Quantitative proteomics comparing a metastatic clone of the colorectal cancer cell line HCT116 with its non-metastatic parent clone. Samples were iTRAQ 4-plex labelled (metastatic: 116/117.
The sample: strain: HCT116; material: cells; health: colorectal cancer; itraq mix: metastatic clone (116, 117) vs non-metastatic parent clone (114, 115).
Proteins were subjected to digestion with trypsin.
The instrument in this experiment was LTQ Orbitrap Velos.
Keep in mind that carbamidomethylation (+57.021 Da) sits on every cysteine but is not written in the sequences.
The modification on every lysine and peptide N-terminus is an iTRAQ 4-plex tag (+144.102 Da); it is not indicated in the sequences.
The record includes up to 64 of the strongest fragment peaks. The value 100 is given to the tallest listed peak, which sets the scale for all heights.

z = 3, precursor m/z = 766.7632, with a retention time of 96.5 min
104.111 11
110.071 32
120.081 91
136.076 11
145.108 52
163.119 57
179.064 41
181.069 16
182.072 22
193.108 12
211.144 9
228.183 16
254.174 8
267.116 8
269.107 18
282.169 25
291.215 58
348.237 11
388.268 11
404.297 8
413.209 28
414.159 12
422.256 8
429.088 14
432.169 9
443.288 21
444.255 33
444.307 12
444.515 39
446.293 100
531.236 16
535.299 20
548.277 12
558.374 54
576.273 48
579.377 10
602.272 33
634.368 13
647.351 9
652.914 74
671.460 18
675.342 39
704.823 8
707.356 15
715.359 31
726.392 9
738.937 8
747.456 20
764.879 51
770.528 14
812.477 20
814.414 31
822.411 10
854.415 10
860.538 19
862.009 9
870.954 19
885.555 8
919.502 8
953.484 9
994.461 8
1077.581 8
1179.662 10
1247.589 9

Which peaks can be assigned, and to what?
- y_1, 291.215
- y_2, 348.237
- y_4, 558.374
- y_5, 671.460
- y_6, 770.528
- y_7, 885.555
- y_8^2, 579.377
- y_9^2, 652.914
- y_11^2, 738.937
- y_12^2, 812.477
- y_13^2, 862.009
- b_1, 282.169
- b_2, 413.209
- b_3, 576.273
- b_4, 675.342
- b_5, 822.411
- b_7, 994.461
- b_10^2, 764.879
- b_11^2, 814.414
- b_12^2, 870.954
- a_1, 254.174
- a_3, 548.277
- a_4, 647.351
- internal IP, 211.144
- internal DFK, 535.299
- internal FKDV, 634.368
- immonium H, 110.071
- immonium F, 120.081
- immonium Y, 136.076
- cleaved tag, 145.108

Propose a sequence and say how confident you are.
HMYVFGDFKDVLIPGK
Match confidence: 99%

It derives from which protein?
Endoplasmic reticulum resident protein 44 (ERP44, Q9BS26), residues 328 to 343.

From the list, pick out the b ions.
b1, b2, b3, b4, b5, b7, b10, b11 and b12.

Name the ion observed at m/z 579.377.
m/z 579.377 represents y_8^2, namely the last 8 residues (KDVLIPGK), charge 2+.

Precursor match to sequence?
Taking 766.7609 as the calculated m/z, the error equals +3.0 ppm.